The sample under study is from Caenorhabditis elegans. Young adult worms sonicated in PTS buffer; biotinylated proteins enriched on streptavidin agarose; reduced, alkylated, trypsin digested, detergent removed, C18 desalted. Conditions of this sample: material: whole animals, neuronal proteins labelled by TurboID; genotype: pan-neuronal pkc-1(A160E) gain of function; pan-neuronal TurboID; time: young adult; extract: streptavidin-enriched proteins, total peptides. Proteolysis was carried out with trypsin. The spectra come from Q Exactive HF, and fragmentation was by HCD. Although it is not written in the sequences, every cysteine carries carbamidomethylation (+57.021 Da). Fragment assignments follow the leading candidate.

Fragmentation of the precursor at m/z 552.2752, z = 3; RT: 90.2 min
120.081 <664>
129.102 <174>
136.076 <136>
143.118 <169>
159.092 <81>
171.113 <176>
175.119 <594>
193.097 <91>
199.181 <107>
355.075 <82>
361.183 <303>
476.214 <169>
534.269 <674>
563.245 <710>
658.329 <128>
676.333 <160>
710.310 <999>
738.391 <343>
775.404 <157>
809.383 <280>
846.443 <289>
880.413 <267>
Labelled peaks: y1 +R (175.119); y3 +AD (361.183); y4 +D (476.214); y5 +S (563.245); y6 +F (710.310); y7 +V (809.383); y8 +A (880.413); b6 (676.333); b7 +V (775.404); b8 +A (846.443); b6-H2O (658.329); int. GI-CO (143.118); int. GI (171.113); imm F (120.081)
Candidate: KM[Oxidation]GIETVAVFSDADR
P(correct): 0.99
Mods: oxidation on M2 | Chemical formula: C70H115N19O25S | Calculated monoisotopic mass: 1653.8032 Da | Explained intensity: 75% | Cleavages seen: 8 of 14 | Protein: Methylcrotonoyl-CoA carboxylase subunit alpha, mitochondrial (mccc-1, O45430) | Protein's organism: Caenorhabditis elegans